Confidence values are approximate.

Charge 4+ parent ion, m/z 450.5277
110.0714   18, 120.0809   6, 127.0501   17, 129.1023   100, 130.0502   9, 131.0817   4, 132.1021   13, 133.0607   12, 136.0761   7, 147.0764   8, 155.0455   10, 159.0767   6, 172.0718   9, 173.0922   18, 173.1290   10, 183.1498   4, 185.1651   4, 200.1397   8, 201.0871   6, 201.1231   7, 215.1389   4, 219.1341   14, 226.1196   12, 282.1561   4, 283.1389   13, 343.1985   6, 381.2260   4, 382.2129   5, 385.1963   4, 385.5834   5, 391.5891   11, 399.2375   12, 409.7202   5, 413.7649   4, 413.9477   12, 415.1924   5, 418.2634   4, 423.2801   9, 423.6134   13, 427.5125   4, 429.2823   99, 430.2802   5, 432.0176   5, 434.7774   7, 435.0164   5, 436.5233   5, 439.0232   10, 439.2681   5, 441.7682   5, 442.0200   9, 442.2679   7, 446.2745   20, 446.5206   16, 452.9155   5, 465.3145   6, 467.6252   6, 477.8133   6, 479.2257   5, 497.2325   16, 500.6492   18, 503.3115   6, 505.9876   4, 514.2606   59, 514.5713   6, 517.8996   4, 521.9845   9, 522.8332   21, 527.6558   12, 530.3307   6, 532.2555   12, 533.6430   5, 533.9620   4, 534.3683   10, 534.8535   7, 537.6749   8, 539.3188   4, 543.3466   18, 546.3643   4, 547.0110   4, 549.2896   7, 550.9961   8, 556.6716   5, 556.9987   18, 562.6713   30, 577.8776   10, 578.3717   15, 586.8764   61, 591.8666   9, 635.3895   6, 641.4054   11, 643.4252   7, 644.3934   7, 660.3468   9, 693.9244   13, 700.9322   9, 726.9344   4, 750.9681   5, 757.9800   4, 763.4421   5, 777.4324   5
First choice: GNKVDIKDRKVKAKSI
Confidence: 0.99
Formula: C78H143N25O23
Monoisotopic mass: 1798.0789 Da
Precursor error: +1.6 ppm
Share of listed intensity explained: 45%
Cleavages seen: 12 of 15
Order not shown by the fragments: G1-N2, R9-V11
Assignments:
132.1021  y1
155.0455  b2-NH3
172.0718  b2
200.1397  internal KA
201.1231  y2-H2O
219.1341  y2
282.1561  b3-H2O
283.1389  b3-NH3
343.1985  internal KVD
381.2260  b4-H2O
382.2129  b4-NH3
391.5891  y10+++
399.2375  b4
418.2634  y4
429.2823  y11+++
446.2745  precursor-NH3++++
465.3145  y8++
467.6252  y12+++
497.2325  b5-NH3
500.6492  y13+++
514.2606  b5
522.8332  y9++
527.6558  b14+++
543.3466  y14+++
546.3643  y5
556.6716  b15+++
577.8776  y10-H2O++
578.3717  y10-NH3++
586.8764  y10++
643.4252  y11++
700.9322  y12++
726.9344  b13++

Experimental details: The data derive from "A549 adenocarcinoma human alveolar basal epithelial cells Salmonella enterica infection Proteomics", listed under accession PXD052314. The study covers Escherichia coli and Homo sapiens. Conditions of this sample: strain: A549; material: cells. Enzyme field: none; sample not digested. Mass spectrometer: Orbitrap Exploris 480. Fragmentation method: HCD.